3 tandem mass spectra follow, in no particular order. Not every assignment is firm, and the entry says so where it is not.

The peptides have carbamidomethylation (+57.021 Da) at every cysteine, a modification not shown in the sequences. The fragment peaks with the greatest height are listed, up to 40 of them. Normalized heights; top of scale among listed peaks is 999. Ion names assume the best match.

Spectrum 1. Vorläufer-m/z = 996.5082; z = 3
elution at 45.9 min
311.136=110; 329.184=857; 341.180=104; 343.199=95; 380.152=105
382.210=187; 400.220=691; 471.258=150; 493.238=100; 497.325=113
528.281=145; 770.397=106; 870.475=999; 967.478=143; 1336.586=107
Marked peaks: b3 = 329.184 | b4-H2O = 382.210 | b4 = 400.220 | b5 = 471.258 | y4 = 497.325 | b6 = 528.281 | b8 = 770.397 | y7 = 870.475
Best match: SLQAAGLEVGSIQDVTPQAHN(+0.98)GCRPPKR, 0.85; alternatively none of these, 0.15
PTMs: deamidation on N21; Order not shown by the fragments: S1-Q3, L7-E8, V9-N21, G22-R24, P25-R28

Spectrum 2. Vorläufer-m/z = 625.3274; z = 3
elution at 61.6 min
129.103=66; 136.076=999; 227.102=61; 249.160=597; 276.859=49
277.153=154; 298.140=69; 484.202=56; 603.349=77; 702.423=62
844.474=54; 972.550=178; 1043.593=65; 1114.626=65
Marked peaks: y1-H2O = 129.103 | imm(Y) = 136.076 | int(PE) = 227.102 | a2 = 249.160 | b2 = 277.153 | int(PEA) = 298.140 | y6 = 603.349 | y7 = 702.423 | y9 = 844.474 | y11 = 972.550 | y12 = 1043.593 | y13 = 1114.626
Best match: YLDPEAAAAGAAAVAAQ(+0.98)GKK, 0.85; alternatively none of these, 0.15
PTMs: deamidation on Q17; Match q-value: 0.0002; Order not shown by the fragments: Y1-L2, D3-A7, G10-A11, A15-K20

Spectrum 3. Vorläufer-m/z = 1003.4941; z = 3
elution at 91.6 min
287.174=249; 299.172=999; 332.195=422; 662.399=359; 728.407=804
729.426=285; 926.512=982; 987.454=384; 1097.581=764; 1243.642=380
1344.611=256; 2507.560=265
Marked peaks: b3 = 299.172 | y3 = 332.195 | y6 = 728.407 | y8 = 926.512 | y11 = 1243.642
Best match: NAITGQPEGTN(+0.98)GSQFFITTDPTPWLQGK isolated at M+2, 0.35; alternatively NAITGQPEGTNGSQFFITTDPTPWLQGK isolated at M+3, 0.20; alternatively none of these, 0.45
A deamidated peptide is hard to tell from a heavier isotope of the unmodified one.

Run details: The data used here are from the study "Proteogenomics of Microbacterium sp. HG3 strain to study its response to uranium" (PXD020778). Taxon: Microbacterium sp. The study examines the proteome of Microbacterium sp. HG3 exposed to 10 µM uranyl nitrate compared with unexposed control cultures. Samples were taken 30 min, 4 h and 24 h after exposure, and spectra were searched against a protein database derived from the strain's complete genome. Sample conditions: strain: HG3. Protease for the digest: trypsin. The peptides were measured on Q Exactive HF.